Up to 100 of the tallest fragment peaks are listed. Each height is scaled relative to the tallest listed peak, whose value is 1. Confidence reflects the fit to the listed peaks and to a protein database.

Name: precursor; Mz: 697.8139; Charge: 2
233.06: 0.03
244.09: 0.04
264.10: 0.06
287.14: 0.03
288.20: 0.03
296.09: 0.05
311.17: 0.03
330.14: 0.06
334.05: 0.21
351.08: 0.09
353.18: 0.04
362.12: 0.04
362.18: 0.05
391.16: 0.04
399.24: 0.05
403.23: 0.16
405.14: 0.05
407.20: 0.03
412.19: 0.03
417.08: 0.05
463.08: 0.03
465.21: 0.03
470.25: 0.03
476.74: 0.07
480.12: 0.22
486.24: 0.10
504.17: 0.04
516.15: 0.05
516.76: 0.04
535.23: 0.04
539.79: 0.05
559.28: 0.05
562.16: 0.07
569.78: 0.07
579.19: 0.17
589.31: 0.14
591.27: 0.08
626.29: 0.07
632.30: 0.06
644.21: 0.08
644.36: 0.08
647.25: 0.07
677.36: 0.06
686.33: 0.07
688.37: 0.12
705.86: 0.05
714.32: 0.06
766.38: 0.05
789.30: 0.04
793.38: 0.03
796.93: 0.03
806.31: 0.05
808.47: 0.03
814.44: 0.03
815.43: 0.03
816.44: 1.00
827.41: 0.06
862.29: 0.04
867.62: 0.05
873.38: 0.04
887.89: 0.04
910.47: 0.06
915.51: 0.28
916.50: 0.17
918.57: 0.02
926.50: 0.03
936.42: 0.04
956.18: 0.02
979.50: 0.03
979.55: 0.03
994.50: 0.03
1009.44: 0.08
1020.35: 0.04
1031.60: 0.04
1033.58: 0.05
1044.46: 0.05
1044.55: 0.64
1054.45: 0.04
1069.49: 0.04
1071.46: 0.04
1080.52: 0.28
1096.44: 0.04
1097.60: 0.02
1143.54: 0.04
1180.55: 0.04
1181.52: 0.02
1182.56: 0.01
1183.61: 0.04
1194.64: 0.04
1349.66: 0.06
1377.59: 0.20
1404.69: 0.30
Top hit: C(cys)QEVINWLDR
Estimated confidence: fairly confident, 85%
Modifications: cysteinylation on C1
Elemental formula: C58H91N17O19S2
Theoretical neutral mass: 1393.6119 Da
Mass error: +1.0 ppm
Matched intensity: 42%
Cleavages seen: 5 of 9
Neutral mass: 1393.613 Da
Order taken from the database: C1-Q2, I5-N6, L8-R10
Assigned peaks: b2-NH3 334.05, b2 351.08, y3 403.23, b3 480.12, b4-NH3 562.16, b4 579.19, y4 589.31, y5-NH3 686.33, b6-NH3 789.30, b6 806.31, y6 816.44, y7 915.51, y8 1044.55

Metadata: The sample was obtained from Homo sapiens. Protease for the digest: trypsin. Instrument = timsTOF Pro. Processing: isotope clusters collapsed and converted to charge 1; other peaks left as measured.